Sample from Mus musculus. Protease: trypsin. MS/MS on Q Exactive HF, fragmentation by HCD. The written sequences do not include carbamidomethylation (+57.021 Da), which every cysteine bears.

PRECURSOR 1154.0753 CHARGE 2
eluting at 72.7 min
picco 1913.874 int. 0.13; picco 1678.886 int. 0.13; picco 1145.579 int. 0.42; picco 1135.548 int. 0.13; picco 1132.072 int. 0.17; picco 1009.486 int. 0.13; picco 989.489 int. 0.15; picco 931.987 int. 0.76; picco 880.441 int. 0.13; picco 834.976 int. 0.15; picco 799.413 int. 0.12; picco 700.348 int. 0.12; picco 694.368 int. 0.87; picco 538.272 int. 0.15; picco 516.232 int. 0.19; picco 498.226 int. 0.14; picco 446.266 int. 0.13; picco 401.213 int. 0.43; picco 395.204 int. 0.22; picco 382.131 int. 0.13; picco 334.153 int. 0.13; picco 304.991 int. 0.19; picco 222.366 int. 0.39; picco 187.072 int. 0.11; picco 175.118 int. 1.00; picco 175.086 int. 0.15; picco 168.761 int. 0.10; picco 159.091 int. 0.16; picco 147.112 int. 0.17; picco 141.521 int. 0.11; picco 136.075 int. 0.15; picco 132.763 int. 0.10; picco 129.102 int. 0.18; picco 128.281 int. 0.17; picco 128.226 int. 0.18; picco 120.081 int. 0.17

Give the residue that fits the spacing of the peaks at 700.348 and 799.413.
The residue matching the gap of 99.065 is valine (V), residue mass 99.068.

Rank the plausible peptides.
* TVEDAIAVLSVAEEADRHPER (confidence 0.99)

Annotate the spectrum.
175.118 (y1) | 187.072 (internal DA) | 401.213 (y3) | 498.226 (b5-H2O) | 516.232 (b5) | 538.272 (y4) | 694.368 (y5) | 700.348 (b7) | 799.413 (b8) | 880.441 (y7) | 931.987 (y17++) | 989.489 (y18++) | 1009.486 (y8) | 1145.579 (parent-NH3++)

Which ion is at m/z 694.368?
The ion y5 gives the peak at m/z 694.368; it corresponds to the last 5 residues (RHPER), charge 1+.

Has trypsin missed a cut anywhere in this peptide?
1 found, after R17.

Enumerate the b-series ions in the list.
b5, b7 and b8.

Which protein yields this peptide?
Coiled-coil domain-containing protein 124 (Ccdc124, Q9D8X2), residues 141 to 161.